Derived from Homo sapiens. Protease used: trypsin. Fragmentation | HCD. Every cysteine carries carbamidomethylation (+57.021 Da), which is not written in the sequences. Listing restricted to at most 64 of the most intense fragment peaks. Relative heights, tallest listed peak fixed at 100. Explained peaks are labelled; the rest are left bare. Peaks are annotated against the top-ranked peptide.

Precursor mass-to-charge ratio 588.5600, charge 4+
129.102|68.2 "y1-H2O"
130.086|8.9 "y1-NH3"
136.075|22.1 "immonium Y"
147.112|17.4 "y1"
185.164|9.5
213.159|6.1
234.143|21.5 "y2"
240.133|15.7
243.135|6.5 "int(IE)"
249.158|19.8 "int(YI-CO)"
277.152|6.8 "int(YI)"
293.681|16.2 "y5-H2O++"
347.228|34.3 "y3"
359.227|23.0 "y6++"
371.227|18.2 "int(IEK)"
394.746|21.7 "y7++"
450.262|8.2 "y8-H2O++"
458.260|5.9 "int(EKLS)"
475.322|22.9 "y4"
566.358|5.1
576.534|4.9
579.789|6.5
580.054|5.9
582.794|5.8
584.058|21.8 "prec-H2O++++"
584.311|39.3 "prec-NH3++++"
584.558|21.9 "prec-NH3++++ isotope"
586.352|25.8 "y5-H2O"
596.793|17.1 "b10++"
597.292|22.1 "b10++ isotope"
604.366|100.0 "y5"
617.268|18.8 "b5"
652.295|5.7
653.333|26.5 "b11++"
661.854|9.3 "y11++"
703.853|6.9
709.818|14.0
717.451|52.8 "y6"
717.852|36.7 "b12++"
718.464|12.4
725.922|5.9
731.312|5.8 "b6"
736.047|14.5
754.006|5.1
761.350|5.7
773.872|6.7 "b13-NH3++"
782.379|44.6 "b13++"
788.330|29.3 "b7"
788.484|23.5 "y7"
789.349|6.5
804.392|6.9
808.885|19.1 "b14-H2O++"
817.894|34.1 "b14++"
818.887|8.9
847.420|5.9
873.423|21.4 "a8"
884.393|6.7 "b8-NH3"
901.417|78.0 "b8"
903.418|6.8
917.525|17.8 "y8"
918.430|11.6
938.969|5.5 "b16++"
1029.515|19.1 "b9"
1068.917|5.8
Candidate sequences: {"AMREENGLKYIEEAIEKLSK": "99%"}
Elemental formula: C102H171N27O34S; Calculated monoisotopic mass: 2350.2202 Da; Error: -4.0 ppm; Intensity explained: 85%; Bonds covered: 15 of 19; Source protein: Glutamine synthetase (GLUL, P15104); Residues: 260-279; Species: Homo sapiens; Stretches of unproven order: A1-E5